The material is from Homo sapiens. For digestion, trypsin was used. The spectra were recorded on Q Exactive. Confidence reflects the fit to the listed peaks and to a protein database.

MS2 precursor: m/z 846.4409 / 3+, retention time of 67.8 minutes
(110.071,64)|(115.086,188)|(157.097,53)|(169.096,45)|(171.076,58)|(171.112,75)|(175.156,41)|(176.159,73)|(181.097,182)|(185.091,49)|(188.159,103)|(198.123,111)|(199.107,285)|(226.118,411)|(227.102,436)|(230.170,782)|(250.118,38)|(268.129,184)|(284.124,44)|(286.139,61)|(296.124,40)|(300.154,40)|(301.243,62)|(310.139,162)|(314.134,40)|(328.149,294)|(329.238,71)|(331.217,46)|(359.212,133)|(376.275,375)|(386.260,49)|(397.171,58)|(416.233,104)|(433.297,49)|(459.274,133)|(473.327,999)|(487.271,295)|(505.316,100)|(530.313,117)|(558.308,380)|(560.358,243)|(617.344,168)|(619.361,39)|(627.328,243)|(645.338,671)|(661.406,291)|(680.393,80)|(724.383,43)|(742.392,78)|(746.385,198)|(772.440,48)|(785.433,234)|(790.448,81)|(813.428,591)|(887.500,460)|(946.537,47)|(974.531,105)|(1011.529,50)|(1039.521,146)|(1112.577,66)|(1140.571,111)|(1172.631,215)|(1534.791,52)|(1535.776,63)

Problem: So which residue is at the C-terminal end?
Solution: That is lysine (K).

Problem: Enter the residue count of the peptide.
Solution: 21 residues.

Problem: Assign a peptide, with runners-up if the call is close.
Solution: (tmt)-EGAASPAPETPQPTSPETSPK(tmt)
P(correct): 0.99

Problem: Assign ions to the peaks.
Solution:
y2	473.327
whole tag	230.170
b5	645.338
b7	813.428
y6	887.500
internal PE	227.102
internal PQ	226.118
b4	558.308
y1	376.275
b3	487.271
internal PET	328.149
y4	661.406
internal TP	199.107
b5-H2O	627.328
y3	560.358
a7	785.433
y9	1172.631
internal PTS-H2O	268.129
internal TP-H2O	181.097
a5	617.344
internal PET-H2O	310.139
b9	1039.521
b1	359.212
a3	459.274
a4	530.313
internal PQ-CO	198.123
b10	1140.571
y7	974.531
b2	416.233
y5	790.448
b6	742.392
internal TP-CO	171.112
a10	1112.577
internal PTS	286.139
internal SP-CO	157.097
a9	1011.529
internal SP	185.091
y5-H2O	772.440
a1	331.217
internal PA	169.096
b6-H2O	724.383
internal SPE-H2O	296.124
internal SPE	314.134

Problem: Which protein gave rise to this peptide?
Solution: Coiled-coil domain-containing protein 9 (CCDC9, Q9Y3X0), residues 372 to 392.